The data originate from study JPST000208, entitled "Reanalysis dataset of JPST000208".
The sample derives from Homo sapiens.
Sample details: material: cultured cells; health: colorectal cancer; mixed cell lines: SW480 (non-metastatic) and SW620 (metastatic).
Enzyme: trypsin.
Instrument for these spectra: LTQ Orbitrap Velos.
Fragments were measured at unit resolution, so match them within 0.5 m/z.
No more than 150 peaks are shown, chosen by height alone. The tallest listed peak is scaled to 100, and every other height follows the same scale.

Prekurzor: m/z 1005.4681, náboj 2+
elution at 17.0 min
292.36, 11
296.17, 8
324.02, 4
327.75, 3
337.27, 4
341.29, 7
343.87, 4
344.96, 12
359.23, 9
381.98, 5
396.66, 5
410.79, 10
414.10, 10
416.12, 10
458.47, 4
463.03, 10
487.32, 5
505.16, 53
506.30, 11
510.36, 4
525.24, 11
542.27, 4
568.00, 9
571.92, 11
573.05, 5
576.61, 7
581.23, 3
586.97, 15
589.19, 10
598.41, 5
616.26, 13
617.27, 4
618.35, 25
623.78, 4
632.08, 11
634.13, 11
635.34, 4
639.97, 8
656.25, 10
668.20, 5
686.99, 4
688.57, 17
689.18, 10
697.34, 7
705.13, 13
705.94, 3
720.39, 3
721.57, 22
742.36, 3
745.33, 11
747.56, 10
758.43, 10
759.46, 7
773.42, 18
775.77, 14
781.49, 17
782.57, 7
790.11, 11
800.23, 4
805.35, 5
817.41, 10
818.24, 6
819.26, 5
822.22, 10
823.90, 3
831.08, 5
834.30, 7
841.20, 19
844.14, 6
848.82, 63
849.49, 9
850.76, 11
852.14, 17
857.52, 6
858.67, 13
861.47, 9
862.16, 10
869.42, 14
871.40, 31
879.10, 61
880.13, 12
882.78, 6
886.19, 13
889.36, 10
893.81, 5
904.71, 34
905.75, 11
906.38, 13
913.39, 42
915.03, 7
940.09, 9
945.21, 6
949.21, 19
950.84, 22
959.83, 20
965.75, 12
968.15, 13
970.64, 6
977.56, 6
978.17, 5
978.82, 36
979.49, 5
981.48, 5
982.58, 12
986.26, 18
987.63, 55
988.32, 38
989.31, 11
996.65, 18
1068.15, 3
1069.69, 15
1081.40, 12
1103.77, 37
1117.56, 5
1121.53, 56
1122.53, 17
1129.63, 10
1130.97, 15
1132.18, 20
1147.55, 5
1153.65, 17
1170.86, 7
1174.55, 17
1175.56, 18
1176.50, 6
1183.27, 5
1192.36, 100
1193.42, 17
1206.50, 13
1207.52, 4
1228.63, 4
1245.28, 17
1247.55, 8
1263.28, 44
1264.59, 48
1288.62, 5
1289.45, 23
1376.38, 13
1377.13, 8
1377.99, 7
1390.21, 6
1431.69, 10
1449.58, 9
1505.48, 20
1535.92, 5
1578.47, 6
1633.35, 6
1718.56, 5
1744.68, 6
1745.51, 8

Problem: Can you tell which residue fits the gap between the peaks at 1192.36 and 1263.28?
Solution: The difference is 70.92, which corresponds to alanine (A), residue mass 71.04.

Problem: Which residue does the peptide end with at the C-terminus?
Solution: Lysine, i.e. K.

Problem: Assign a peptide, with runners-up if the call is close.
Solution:
- LAEC[Carbamidomethyl]C[Carbamidomethyl]IAANKGTSEQETK (confidence 0.99)

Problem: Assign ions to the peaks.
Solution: y4 505.16, y4+i 506.30, b5-H2O or y5-H2O 616.26, b5 or y5 634.13, a7 790.11, b7-H2O 800.23, y7-NH3 805.35, y7 822.22, y15²⁺ 848.82, y8-NH3 862.16, b8-H2O 871.40, y8 879.10, y8+i 880.13, b8 889.36, y16²⁺ 913.39, b9-NH3 986.26, precursor-H2O²⁺ 996.65, y10 1121.53, y10+i 1122.53, y11 1192.36, y11+i 1193.42, y12 1263.28, b12 1289.45, b13 or y13 1376.38, b14 1505.48, b16-H2O 1744.68, b16-NH3 1745.51